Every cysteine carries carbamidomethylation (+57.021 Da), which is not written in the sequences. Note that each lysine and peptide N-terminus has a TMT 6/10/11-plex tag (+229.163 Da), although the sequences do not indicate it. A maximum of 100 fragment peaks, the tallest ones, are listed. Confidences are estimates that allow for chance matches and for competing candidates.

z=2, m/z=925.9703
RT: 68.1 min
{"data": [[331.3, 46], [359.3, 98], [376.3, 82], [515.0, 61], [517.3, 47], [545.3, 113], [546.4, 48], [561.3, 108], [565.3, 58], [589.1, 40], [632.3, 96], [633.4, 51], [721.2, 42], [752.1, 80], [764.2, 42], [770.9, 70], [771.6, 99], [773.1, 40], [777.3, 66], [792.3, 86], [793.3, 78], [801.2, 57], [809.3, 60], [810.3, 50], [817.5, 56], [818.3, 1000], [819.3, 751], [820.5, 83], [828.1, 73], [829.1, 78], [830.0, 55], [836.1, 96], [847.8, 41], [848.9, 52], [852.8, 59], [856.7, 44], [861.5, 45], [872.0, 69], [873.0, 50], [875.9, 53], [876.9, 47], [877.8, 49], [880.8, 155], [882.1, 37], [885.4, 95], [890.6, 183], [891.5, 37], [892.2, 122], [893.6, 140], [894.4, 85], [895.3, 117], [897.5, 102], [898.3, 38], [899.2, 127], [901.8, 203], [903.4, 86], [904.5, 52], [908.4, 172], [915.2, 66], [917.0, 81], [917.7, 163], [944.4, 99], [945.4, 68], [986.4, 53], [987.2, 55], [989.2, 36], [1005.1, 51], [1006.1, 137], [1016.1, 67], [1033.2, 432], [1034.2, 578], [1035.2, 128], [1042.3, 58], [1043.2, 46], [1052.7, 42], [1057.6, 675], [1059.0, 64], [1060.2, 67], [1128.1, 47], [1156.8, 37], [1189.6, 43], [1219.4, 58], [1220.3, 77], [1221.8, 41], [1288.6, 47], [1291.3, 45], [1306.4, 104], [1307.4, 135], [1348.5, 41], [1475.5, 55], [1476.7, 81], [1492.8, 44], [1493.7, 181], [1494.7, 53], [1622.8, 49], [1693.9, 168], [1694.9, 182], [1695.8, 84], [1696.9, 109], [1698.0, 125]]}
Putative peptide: EWSCQLPCGQK
Posterior probability: 0.99
Formula: C74[13C]8H129N19[15N]2O23S2; Calculated monoisotopic mass: 1849.9221 Da; Mass error: +2.1 ppm; Intensity explained: 27%; Source protein: NF-X1-type zinc finger protein NFXL1 (NFXL1, Q6ZNB6); Organism: Homo sapiens
Peak annotations: b1 359.3, y1 376.3, b2 545.3, b2 M+1 546.4, y3 561.3, b3 632.3, b3 M+1 633.4, y4 721.2, a4 764.2, b4 792.3, y5-NH3 801.2, y5 818.3, b5-NH3 903.4, b5-NH3 M+1 904.5, prec-H2O^2 917.0, prec-NH3^2 917.7, b6 1033.2, y8 1219.4, y9-H2O 1288.6, y9 1306.4, y10 1492.8

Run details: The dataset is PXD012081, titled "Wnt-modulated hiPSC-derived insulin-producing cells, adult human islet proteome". The sample derives from Homo sapiens. Sample conditions: run type: fraction series; material: hiPSC-derived pancreatic endocrine cells and adult pancreatic islets (mixed in TMT pool); extract: basic pH reversed-phase peptide fraction. Digestion protease: trypsin. Fragmentation: CID; instrument: Orbitrap Fusion. Fragment m/z values are accurate only to about 0.5.